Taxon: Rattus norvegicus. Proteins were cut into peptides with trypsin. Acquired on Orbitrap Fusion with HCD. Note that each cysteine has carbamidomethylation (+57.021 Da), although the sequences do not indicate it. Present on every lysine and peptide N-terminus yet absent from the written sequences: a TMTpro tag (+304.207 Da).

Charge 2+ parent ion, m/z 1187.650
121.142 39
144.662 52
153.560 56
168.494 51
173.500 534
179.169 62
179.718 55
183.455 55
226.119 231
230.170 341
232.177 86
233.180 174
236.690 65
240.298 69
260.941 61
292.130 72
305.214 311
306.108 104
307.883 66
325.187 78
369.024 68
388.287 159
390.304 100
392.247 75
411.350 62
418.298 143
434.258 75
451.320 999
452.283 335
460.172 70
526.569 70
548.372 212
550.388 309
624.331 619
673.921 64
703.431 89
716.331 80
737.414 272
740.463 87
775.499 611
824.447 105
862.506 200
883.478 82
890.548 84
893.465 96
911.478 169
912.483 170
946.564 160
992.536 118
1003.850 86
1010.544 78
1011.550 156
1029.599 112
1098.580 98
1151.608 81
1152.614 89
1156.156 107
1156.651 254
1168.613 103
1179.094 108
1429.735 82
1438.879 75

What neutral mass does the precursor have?
2373.285 Da; that is (m/z − 1.00728) times 2.

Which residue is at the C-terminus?
Lysine (K)

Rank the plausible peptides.
FGDLSSVSAIM(ox)GNPQVK
Match probability: 99%

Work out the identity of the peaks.
y1 (451.32), b3 (624.33), y4 (775.50), b1 (452.28), intact tag (305.21), y2 (550.39), b4 (737.41), internal PQ (226.12), b6 M+1 (912.48), b6 (911.48), y6 (946.56), b7-H2O (992.54), y7-CH4SO (1029.60), b5 (824.45), b9 (1168.61), b6-H2O (893.47), a6 (883.48), internal PQV (325.19), b7 (1010.54)